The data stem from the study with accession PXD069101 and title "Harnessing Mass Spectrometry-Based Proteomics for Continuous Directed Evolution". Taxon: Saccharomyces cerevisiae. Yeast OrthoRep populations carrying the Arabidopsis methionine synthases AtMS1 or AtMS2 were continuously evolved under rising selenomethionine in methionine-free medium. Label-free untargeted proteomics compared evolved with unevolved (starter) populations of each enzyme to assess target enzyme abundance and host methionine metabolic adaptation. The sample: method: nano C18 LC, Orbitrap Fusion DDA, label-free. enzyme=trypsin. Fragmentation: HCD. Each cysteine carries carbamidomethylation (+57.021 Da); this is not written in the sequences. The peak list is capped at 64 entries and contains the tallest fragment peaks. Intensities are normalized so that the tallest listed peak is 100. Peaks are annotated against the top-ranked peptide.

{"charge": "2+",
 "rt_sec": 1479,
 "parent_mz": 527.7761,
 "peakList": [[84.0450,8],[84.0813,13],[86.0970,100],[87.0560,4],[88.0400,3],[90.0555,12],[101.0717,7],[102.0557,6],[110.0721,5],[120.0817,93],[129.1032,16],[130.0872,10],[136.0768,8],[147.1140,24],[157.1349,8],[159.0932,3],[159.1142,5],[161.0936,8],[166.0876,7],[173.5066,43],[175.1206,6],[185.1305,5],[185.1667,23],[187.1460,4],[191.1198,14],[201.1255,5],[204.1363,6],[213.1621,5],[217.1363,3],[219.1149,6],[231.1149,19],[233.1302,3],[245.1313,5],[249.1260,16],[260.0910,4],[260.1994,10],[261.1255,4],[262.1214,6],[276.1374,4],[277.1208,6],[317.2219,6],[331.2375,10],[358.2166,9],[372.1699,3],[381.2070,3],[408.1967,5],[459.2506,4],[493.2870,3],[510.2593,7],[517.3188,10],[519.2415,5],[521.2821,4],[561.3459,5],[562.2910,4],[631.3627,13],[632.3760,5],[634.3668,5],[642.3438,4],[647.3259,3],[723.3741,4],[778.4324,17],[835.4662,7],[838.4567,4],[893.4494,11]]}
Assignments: y1 +K = 147.1140, y2 +L = 260.1994, y3 +A = 331.2375, y4 +W = 517.3188, y5 +N = 631.3627, y6 +F = 778.4324, b2 +EF = 277.1208, y1-H2O = 129.1032, y1-NH3 = 130.0872, y6-NH3++ = 381.2070, a1 = 102.0557, a2 = 249.1260, int AL-CO = 157.1349, int AL = 185.1305, int FN = 262.1214, int NWA = 372.1699, int FNWA = 519.2415, immonium E-H2O = 84.0450, immonium K-NH3 = 84.0813, immonium L/I = 86.0970, immonium N = 87.0560, immonium F = 120.0817, immonium W = 159.0932
Best match: EFFNWALK (prob. 0.99)
Modifications: none | Calculated mass: 1053.5284 Da | Protein: Glycylpeptide N-tetradecanoyltransferase (NMT1, P14743) | Protein positions: 118-125 | Observed mass: 1053.538 Da | Order not fixed by the main ion series: E1-F2